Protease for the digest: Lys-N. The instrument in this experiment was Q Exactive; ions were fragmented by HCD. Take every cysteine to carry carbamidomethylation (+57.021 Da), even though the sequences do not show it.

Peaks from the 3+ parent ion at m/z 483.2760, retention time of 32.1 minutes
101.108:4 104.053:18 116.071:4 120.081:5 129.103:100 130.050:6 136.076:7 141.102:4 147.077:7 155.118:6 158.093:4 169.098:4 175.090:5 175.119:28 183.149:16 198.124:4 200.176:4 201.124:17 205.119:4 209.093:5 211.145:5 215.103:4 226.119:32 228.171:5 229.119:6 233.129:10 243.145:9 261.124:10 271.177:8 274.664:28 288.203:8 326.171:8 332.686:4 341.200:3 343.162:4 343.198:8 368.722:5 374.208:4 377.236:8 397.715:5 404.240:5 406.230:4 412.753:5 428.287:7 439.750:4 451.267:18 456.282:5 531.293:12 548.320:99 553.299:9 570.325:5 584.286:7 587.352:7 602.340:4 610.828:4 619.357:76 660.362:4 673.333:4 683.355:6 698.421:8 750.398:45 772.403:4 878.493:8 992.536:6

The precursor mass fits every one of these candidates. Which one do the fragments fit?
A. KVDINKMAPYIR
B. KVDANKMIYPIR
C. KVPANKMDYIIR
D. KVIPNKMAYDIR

Candidate A. Counting the matched b and y ions gives 17 for A, 8 for B, 5 for C and 5 for D.

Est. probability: 99%
Peak annotations: 101.108 [a1]; 104.053 [imm. M]; 136.076 [imm. Y]; 141.102 [internal AP-CO]; 158.093 [y1-NH3]; 169.098 [internal AP]; 175.119 [y1]; 200.176 [a2]; 201.124 [internal DI-CO]; 211.145 [b2-NH3]; 215.103 [internal VD]; 228.171 [b2]; 229.119 [internal DI]; 233.129 [internal PY-CO]; 243.145 [internal NK]; 261.124 [internal PY]; 271.177 [y2-NH3]; 274.664 [y4++]; 288.203 [y2]; 326.171 [b3-NH3]; 341.200 [b6-NH3++]; 343.162 [internal DIN]; 343.198 [b3]; 374.208 [internal PYI]; 406.230 [b7-H2O++]; 428.287 [a4]; 439.750 [y7++]; 451.267 [y3]; 456.282 [b4]; 531.293 [y4-NH3]; 548.320 [y4]; 553.299 [b5-NH3]; 570.325 [b5]; 610.828 [y10++]; 619.357 [y5]; 660.362 [y11++]; 698.421 [b6]; 750.398 [y6]; 878.493 [y7]; 992.536 [y8]